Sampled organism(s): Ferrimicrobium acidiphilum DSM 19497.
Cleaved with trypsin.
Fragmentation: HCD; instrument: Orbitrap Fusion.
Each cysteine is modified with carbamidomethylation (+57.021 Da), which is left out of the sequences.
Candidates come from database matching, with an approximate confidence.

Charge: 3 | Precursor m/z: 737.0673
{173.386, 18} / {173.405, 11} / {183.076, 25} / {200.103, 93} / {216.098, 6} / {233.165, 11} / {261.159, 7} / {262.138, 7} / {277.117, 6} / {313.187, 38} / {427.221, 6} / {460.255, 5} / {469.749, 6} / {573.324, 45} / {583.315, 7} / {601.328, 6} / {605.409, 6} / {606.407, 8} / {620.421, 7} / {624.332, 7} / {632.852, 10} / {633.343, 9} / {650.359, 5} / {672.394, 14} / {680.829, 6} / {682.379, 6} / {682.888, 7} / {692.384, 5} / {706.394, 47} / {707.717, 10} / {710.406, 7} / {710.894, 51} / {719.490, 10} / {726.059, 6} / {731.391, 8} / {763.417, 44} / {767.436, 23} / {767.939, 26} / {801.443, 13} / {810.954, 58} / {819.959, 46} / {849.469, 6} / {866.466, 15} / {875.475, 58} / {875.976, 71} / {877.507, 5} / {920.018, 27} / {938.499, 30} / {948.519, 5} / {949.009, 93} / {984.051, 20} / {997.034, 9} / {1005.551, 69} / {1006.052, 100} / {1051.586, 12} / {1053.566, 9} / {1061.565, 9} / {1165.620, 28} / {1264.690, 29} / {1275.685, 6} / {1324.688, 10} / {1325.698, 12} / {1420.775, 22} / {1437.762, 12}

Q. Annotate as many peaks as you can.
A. y18^2 13C at 1006.05, y17^2 at 949.01, b2 at 200.10, y16^2 13C at 875.98, y18^2 at 1005.55, y16^2 at 875.48, y15^2 at 810.95, y13^2 at 710.89, y5 at 573.32, b3 at 313.19, y8 at 938.50, y11 at 1264.69, y10 at 1165.62, y14^2 13C at 767.94, b2-NH3 at 183.08, y14^2 at 767.44, y13 at 1420.78, y16-H2O^2 at 866.47, y6 at 672.39, y7 at 801.44, y9 at 1051.59, int(LF-CO) at 233.17, y11^2 at 632.85, y18-NH3^2 at 997.03, parent-NH3^3 at 731.39, y2 at 262.14, y11-NH3^2 at 624.33, y10^2 at 583.32, int(LF) at 261.16, y12^2 at 682.38, int(Q[+0.9840]VPT) at 427.22, y8^2 at 469.75, int(FE) at 277.12, b4 at 460.26

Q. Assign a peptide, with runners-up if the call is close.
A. AQLFESLGVVNIHQ[+0.9840]VPTLDK
Reliability: 99%
Other candidates: none

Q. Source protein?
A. Large ribosomal subunit protein uL5 (rplE, A0A0D8FXN9), residues 21 to 40.